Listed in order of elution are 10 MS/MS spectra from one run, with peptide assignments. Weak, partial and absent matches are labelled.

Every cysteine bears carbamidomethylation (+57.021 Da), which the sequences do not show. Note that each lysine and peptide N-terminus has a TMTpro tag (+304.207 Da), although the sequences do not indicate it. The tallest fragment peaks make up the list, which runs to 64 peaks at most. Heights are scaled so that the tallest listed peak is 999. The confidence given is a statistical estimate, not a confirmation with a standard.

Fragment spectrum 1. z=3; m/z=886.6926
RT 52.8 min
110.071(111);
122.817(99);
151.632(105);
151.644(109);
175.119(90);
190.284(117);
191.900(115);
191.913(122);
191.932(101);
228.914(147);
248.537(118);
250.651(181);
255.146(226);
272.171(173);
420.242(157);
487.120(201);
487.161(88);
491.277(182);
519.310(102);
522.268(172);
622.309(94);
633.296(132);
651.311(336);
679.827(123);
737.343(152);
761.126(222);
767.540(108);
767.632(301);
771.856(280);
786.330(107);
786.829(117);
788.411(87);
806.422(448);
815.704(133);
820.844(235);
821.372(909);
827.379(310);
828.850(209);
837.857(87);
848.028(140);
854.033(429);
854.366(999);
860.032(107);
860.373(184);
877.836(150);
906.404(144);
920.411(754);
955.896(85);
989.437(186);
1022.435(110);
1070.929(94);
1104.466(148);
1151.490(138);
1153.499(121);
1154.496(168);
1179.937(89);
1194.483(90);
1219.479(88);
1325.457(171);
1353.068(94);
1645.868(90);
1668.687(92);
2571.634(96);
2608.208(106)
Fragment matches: 175.119 [y1], 255.146 [y2-NH3], 272.171 [y2], 420.242 [b1], 519.310 [b2], 522.268 [y4], 633.296 [y5-H2O], 651.311 [y5], 679.827 [b10-H3PO4²⁺], 737.343 [b11-H3PO4²⁺], 786.330 [b11²⁺], 786.829 [b11²⁺ iso1], 788.411 [b5-H2O], 806.422 [b5], 820.844 [b12-H3PO4²⁺], 854.033 [prec-H3PO4³⁺], 854.366 [prec-H3PO4³⁺ iso1], 877.836 [y15-H3PO4²⁺], 920.411 [y8], 989.437 [y9-H3PO4], 1070.929 [y19-H3PO4²⁺], 1104.466 [y10-H3PO4], 1219.479 [y11-H3PO4]
Putative IDs:
1. DVGTEPRS(ph)DDDS(ph)PGDESYPR (confidence 0.98)
Share of listed intensity explained: 46%
Protein's organism: Mus musculus

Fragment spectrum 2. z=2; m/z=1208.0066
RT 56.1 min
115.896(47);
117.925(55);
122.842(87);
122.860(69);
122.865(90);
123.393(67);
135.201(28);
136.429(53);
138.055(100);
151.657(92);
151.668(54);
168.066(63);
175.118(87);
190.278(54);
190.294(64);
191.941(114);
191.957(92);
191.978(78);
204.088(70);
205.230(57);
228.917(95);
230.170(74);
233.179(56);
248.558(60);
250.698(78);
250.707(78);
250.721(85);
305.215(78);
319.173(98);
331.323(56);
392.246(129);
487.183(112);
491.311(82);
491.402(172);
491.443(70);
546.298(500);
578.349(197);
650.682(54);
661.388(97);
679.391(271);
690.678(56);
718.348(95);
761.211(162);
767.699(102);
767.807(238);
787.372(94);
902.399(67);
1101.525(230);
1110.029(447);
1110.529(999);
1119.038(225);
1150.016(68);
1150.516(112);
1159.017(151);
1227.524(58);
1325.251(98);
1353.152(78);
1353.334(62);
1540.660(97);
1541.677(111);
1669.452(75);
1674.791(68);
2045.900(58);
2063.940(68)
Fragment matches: 175.118 [y1], 305.215 [intact tag], 319.173 [y3], 392.246 [b1], 491.311 [b2], 546.298 [y6], 578.349 [b3], 661.388 [b4-H2O], 679.391 [b4], 718.348 [y8], 787.372 [y9-H3PO4], 902.399 [y10-H3PO4], 1159.017 [prec-H3PO4²⁺]
Putative IDs:
1. SVSTPS(ph)EAGSQDS(ph)GDGAVGSR (confidence 0.65)
2. SVSTPSEAGS(ph)QDS(ph)GDGAVGSR (confidence 0.30)
Protein's organism: Mus musculus

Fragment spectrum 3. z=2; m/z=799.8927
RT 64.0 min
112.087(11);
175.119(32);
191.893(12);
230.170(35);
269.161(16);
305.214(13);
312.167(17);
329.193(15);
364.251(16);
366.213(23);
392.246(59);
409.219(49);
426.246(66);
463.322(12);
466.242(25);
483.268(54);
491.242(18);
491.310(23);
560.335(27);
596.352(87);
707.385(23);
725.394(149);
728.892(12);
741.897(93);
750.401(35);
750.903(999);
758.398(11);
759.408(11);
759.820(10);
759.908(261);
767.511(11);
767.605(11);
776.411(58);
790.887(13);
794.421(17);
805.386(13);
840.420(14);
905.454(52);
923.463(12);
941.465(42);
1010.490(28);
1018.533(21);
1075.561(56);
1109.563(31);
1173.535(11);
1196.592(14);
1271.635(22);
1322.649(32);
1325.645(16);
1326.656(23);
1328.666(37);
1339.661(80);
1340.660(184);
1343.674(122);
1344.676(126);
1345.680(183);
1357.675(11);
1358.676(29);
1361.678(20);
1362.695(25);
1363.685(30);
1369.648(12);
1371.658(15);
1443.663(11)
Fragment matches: 112.087 [imm. R-NH3], 175.119 [y1], 305.214 [intact tag], 312.167 [y3-NH3], 329.193 [y3], 364.251 [a1], 392.246 [b1], 409.219 [y4-NH3], 426.246 [y4], 463.322 [a2], 466.242 [y5-NH3], 483.268 [y5], 491.310 [b2], 560.335 [b3-H3PO4], 596.352 [y6], 707.385 [y7-H2O], 725.394 [y7], 750.903 [prec-H3PO4²⁺], 776.411 [b5-H3PO4], 790.887 [prec-H2O²⁺], 840.420 [y8], 905.454 [b6-H3PO4], 923.463 [y9-H2O], 941.465 [y9], 1010.490 [y10-H3PO4], 1018.533 [b7-H3PO4], 1075.561 [b8-H3PO4], 1109.563 [y11-H3PO4], 1173.535 [b8]
Putative IDs:
1. SVS(ph)TDELGPPGR (confidence 0.98)
Share of listed intensity explained: 56%
Protein's organism: Mus musculus

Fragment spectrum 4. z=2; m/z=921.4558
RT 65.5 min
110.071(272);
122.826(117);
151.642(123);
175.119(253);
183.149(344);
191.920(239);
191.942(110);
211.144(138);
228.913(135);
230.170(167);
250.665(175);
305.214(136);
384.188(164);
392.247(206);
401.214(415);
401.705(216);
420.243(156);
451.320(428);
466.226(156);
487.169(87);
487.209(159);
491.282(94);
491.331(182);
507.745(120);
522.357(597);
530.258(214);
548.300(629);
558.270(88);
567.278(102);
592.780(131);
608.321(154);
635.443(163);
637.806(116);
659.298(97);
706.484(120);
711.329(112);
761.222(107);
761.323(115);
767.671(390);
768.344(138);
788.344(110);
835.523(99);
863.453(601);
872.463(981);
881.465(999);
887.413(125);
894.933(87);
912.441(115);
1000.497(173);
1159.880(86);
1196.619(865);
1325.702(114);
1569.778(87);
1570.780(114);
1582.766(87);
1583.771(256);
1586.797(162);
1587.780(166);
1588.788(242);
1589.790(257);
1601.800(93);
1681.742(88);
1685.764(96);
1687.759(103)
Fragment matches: 175.119 [y1], 305.214 [intact tag], 384.188 [y3-NH3], 392.247 [b1], 401.214 [y3], 530.258 [y4], 548.300 [b3-H3PO4], 659.298 [y5], 788.344 [y6], 872.463 [prec-H3PO4²⁺], 887.413 [y7], 912.441 [prec-H2O²⁺], 1000.497 [y8], 1196.619 [y10]
Putative IDs:
1. SSS(ph)PVLVEEEPER (confidence 0.80)
2. SS(ph)SPVLVEEEPER (confidence 0.10)
Protein's organism: Mus musculus

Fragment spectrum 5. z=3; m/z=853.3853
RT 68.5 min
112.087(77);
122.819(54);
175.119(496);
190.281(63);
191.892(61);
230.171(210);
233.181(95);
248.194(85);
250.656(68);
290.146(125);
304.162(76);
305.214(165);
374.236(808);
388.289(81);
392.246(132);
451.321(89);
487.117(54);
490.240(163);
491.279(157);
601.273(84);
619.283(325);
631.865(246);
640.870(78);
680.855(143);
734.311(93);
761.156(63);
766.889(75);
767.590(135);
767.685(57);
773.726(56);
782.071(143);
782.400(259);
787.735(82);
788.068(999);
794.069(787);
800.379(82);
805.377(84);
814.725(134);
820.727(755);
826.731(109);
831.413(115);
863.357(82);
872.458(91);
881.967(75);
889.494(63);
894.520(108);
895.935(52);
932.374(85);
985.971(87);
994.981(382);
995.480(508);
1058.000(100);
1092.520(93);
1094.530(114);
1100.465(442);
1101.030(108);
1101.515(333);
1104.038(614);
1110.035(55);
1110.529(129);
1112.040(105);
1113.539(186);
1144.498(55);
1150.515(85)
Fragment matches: 112.087 [imm. R-NH3], 175.119 [y1], 304.162 [y2], 305.214 [intact tag], 490.240 [y3], 601.273 [y4-H2O], 619.283 [y4], 631.865 [b6-H3PO4²⁺], 680.855 [b6²⁺], 734.311 [y5], 766.889 [y10-H3PO4²⁺], 820.727 [prec-H3PO4³⁺], 831.413 [y11-H3PO4²⁺], 863.357 [y6], 889.494 [PTEEK internal], 895.935 [y12-H3PO4²⁺], 932.374 [y7-H3PO4], 985.971 [b12-H3PO4²⁺], 994.981 [y14-H3PO4²⁺], 995.480 [y14-H3PO4²⁺ iso1], 1100.465 [y9-H3PO4]
Putative IDs:
1. S(ph)PTEEKPAS(ph)EDEWER (confidence 0.75)
2. SPT(ph)EEKPAS(ph)EDEWER (confidence 0.25)

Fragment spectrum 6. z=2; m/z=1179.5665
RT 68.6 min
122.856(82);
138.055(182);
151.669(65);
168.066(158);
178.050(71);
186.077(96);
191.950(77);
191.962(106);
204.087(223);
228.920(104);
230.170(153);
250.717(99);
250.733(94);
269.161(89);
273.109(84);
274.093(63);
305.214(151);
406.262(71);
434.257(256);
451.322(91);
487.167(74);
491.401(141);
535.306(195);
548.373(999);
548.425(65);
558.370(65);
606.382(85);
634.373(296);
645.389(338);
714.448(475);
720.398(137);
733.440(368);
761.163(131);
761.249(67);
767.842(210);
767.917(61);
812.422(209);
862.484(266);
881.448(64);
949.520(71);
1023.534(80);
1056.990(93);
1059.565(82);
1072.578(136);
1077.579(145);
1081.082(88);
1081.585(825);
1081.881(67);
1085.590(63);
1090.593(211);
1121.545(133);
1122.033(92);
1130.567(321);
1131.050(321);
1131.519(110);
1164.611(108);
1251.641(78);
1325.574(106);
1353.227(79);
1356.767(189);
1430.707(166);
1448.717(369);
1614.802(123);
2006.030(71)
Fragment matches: 305.214 [intact tag], 406.262 [a1], 434.257 [b1], 451.322 [y1], 535.306 [b2], 548.373 [y2], 606.382 [a3], 634.373 [b3], 714.448 [y4-H3PO4], 733.440 [b4], 812.422 [y4], 862.484 [b5], 881.448 [y5-H3PO4], 949.520 [b6], 1059.565 [b7-H2O], 1077.579 [b7], 1130.567 [prec-H3PO4²⁺], 1164.611 [b8], 1251.641 [b9], 1448.717 [b11-H3PO4]
Putative IDs:
1. ETVVESQSSQS(ph)PS(ph)PK (confidence 0.99)
Share of listed intensity explained: 44%
Protein's organism: Mus musculus

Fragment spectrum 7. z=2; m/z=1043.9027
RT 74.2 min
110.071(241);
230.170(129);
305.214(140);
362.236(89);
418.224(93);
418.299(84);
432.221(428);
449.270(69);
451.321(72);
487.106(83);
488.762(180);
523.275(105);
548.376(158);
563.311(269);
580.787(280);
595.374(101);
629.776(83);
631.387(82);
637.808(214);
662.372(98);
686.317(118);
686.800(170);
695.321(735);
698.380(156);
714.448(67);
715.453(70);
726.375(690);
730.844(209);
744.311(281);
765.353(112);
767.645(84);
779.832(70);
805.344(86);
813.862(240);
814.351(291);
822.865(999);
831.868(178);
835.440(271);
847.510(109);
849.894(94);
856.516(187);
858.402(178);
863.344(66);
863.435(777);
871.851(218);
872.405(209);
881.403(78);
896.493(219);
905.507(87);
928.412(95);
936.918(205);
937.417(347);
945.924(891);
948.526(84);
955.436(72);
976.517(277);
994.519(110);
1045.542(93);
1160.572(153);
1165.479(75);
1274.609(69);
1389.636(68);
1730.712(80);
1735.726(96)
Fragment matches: 110.071 [imm. H], 305.214 [intact tag], 362.236 [b1], 449.270 [b2], 523.275 [b7-H3PO4²⁺], 563.311 [b3], 580.787 [b8-H3PO4²⁺], 629.776 [b8²⁺], 637.808 [b9-H3PO4²⁺], 686.800 [b9²⁺], 695.321 [b10-H3PO4²⁺], 698.380 [a4], 726.375 [b4], 730.844 [b11-H3PO4²⁺], 744.311 [b10²⁺], 779.832 [b11²⁺], 835.440 [a5], 863.435 [b5], 871.851 [b13-H3PO4²⁺], 948.526 [a6], 976.517 [b6], 1045.542 [b7-H3PO4], 1160.572 [b8-H3PO4], 1274.609 [b9-H3PO4], 1389.636 [b10-H3PO4]
Putative IDs:
1. GSNYHLS(ph)DNDAS(ph)DVE (confidence 0.99)
Share of listed intensity explained: 46%
Protein's organism: Mus musculus

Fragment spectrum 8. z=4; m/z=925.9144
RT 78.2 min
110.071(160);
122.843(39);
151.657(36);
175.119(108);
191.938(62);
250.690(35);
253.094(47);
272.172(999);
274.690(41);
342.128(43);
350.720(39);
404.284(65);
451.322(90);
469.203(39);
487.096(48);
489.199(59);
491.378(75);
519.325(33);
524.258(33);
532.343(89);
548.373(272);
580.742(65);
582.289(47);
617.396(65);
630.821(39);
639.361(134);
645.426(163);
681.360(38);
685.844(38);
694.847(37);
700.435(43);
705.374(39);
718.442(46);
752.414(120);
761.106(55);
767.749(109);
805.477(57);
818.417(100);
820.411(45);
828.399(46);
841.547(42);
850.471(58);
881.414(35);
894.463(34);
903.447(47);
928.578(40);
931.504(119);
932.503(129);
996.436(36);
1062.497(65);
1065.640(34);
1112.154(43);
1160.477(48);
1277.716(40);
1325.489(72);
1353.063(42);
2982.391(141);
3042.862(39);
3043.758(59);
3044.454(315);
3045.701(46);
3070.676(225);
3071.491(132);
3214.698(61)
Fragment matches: 110.071 [imm. H], 175.119 [y1], 272.172 [y2], 342.128 [DPE internal], 404.284 [b1], 524.258 [y4], 532.343 [b2], 639.361 [b9²⁺], 645.426 [b3], 752.414 [b11²⁺], 841.547 [b5], 850.471 [b13²⁺], 881.414 [y7], 928.578 [b6], 996.436 [y8], 1065.640 [b7], 1277.716 [b9]
Putative IDs:
1. VQIPVSHPDPEPVSDNEDDSY(ph)DEEVHDPR (confidence 0.55)
2. VQIPVSHPDPEPVS(ph)DNEDDSYDEEVHDPR (confidence 0.20)
3. VQIPVSHPDPEPVSDNEDDS(ph)YDEEVHDPR (confidence 0.20)
Protein's organism: Mus musculus

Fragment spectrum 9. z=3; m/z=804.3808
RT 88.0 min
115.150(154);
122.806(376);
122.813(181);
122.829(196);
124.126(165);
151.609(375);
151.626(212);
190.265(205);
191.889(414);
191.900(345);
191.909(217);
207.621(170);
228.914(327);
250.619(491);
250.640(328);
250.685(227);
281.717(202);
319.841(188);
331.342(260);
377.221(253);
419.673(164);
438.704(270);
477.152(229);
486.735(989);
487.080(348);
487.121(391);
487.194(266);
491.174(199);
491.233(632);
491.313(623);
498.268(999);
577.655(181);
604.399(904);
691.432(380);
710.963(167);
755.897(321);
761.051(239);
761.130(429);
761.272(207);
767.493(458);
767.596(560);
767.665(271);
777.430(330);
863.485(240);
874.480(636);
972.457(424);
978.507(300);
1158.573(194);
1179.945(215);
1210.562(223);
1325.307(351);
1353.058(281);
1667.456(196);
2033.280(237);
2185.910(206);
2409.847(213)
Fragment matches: 486.735 [y8²⁺], 491.313 [b2], 498.268 [y4], 604.399 [b3], 691.432 [b4], 777.430 [y7-H3PO4], 863.485 [b6], 874.480 [y8-H3PO4], 972.457 [y8], 978.507 [b7]
Putative IDs:
1. SVLSGDDSTGSEPPLS(ph)PPER (confidence 0.90)
Share of listed intensity explained: 31%
Protein's organism: Mus musculus

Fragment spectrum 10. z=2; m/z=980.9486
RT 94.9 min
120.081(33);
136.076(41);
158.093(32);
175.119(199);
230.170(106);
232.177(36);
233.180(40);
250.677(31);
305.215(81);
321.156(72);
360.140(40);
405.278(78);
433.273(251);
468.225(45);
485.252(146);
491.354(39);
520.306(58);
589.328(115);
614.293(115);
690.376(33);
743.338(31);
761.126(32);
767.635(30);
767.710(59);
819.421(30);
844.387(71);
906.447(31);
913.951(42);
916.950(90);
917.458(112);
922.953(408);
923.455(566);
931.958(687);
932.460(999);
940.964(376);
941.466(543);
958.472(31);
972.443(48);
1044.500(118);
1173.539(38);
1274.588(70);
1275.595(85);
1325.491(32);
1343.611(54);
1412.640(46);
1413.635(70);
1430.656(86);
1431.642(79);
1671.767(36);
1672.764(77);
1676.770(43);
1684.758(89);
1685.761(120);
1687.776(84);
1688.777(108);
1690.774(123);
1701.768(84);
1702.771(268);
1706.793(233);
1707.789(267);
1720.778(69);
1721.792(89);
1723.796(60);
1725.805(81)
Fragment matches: 120.081 [imm. F], 136.076 [imm. Y], 158.093 [y1-NH3], 175.119 [y1], 305.215 [intact tag], 321.156 [y2-NH3], 360.140 [TEE internal], 405.278 [a1], 433.273 [b1], 468.225 [y3-NH3], 485.252 [y3], 520.306 [b2], 589.328 [b3-H3PO4], 614.293 [y4], 690.376 [b4-H3PO4], 743.338 [y5], 819.421 [b5-H3PO4], 844.387 [y6], 906.447 [b6-H3PO4], 931.958 [prec-H3PO4²⁺], 932.460 [prec-H3PO4²⁺ iso1], 972.443 [prec-NH3²⁺], 1044.500 [y8], 1173.539 [y9], 1274.588 [y10], 1275.595 [y10 iso1], 1343.611 [y11-H3PO4], 1430.656 [y12-H3PO4], 1688.777 [b12-H3PO4]
Putative IDs:
1. QSS(ph)TESITEEFYR (confidence 0.95)
Share of listed intensity explained: 46%
Protein's organism: Mus musculus

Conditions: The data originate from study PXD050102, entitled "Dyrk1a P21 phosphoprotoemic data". Taxon: Mus musculus. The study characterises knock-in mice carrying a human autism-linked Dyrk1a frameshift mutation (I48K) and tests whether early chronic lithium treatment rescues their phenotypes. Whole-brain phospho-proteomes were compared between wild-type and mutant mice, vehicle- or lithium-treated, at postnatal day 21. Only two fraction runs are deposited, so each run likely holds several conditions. Recorded for this sample: material: whole brain; time: postnatal day 21; extract: phosphopeptide immunoaffinity enrichment. Protein digestion was performed with trypsin. The instrument in this experiment was Orbitrap Fusion; ions were fragmented by HCD.